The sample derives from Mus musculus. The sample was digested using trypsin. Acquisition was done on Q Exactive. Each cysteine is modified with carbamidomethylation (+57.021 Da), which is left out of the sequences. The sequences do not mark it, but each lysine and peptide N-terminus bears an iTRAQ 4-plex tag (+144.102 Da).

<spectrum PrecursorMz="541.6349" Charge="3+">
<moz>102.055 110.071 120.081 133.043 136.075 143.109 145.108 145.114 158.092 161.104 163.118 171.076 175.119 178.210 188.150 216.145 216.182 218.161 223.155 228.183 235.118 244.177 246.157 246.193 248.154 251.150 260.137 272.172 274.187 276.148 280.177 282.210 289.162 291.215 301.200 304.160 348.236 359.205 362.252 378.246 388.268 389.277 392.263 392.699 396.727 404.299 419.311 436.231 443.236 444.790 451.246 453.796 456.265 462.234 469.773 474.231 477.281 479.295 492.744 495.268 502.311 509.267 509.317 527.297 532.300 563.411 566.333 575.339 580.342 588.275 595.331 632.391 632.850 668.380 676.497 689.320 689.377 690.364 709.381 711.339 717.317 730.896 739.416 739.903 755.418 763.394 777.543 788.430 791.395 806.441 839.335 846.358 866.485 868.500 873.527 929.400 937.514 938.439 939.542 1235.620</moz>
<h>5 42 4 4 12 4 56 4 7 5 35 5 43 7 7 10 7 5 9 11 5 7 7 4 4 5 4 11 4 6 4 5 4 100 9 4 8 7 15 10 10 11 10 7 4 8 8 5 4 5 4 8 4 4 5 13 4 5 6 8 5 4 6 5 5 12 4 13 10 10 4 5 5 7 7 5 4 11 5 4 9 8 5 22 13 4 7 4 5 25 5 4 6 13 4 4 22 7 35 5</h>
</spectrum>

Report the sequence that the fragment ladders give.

A neutral mass of 1621.883 Da follows from the precursor at m/z 541.6349 with charge 3+.

y ladder from the C-terminus, baseline water + proton = 19.018:
y1 291.215: +272.197 = K(+144.10)
y2 563.411: +272.196 = K(+144.10)
y3 676.497: +113.086 = L/I
y4 777.543: +101.046 = T
Between the last y ion and the whole peptide (MH+): 845.35 = a gap that this step does not resolve

b ions read from the N-terminal end; the starting point is a proton (1.007):
b1 244.177: +243.170 = V with the terminal +144.10
b2 359.205: +115.028 = D
b3 474.231: +115.026 = D
b4 588.275: +114.044 = N
b5 717.317: +129.042 = E
b6 846.358: +129.041 = E

The peptide matched here is VDDNEETIKK; its mass is calculated as 1621.889 Da. These steps cannot tell L from I.

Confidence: 99%
Ions assigned:
y1 291.215
y2 563.411
y2(2+) 282.210
y3 676.497
y4 777.543
y4(2+) 389.277
y5(2+) 453.796
y7(2+) 575.339
y8(2+) 632.850
y9(2+) 690.364
b1 244.177
b2 359.205
b3 474.231
b4 588.275
b5 717.317
b6 846.358
y1-NH3 274.187
y5-H2O(2+) 444.790
y6-H2O(2+) 509.317
y7-H2O(2+) 566.333
b7-H2O 929.400
a1 216.182
a5 689.320
imm(E) 102.055
tag ion 145.108